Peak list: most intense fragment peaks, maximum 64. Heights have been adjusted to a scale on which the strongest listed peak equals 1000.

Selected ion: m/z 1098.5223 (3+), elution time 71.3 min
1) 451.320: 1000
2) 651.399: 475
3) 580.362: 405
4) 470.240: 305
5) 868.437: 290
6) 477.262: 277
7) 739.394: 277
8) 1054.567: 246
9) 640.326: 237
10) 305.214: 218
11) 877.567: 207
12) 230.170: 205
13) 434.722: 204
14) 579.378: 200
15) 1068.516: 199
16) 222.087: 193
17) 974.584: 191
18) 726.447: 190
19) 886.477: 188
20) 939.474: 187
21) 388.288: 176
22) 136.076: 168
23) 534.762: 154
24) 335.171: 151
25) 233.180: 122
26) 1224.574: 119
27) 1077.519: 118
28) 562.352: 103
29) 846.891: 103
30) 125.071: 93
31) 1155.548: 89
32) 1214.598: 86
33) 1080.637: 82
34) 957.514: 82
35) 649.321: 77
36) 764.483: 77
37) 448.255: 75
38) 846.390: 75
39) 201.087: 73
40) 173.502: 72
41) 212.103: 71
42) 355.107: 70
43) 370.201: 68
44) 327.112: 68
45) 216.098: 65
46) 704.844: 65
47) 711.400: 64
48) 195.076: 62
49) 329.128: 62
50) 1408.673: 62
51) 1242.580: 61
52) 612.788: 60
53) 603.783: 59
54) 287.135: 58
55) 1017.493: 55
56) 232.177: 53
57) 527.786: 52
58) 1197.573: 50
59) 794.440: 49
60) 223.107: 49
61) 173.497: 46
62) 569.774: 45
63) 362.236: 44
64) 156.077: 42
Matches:
* [TMTpro]-GDYVEAESSYSQALQM[Oxidation]C[Carbamidomethyl]PAC[Carbamidomethyl]FQK[TMTpro]	0.99
Modifications: a TMTpro tag on the N-terminus, oxidation on M16, carbamidomethylation on C17, carbamidomethylation on C20 and a TMTpro tag on K23
Elemental formula: C129[13C]14H219N31[15N]4O47S3
Calculated monoisotopic mass: 3292.5336 Da
Precursor mass error: +3.5 ppm
Bond coverage: 16 of 22
Protein's organism: Rattus norvegicus
Neutral mass: 3292.545 Da
Order not shown by the fragments: Y10-M16
Matched peaks: 136.08: immonium Y | 201.09: EA internal | 216.10: SQ internal | 287.14: SQA internal | 305.21: cleaved tag | 329.13: C[Carbamidomethyl]PA internal | 362.24: b1 | 451.32: y1 | 477.26: b2 | 527.79: y6++ | 562.35: y2-NH3 | 579.38: y2 | 640.33: b3 | 711.40: a4 | 726.45: y3 | 739.39: b4 | 868.44: b5 | 886.48: y4 | 939.47: b6 | 957.51: y5 | 1054.57: y6 | 1068.52: b7 | 1155.55: b8 | 1197.57: y7-NH3 | 1214.60: y7 | 1224.57: b9-H2O | 1242.58: b9

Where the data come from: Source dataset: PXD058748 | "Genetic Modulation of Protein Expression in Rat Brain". The sample originates from Rattus norvegicus. Sample details: material: whole brain. The digestion used trypsin. Fragmentation: HCD; instrument: Orbitrap Fusion.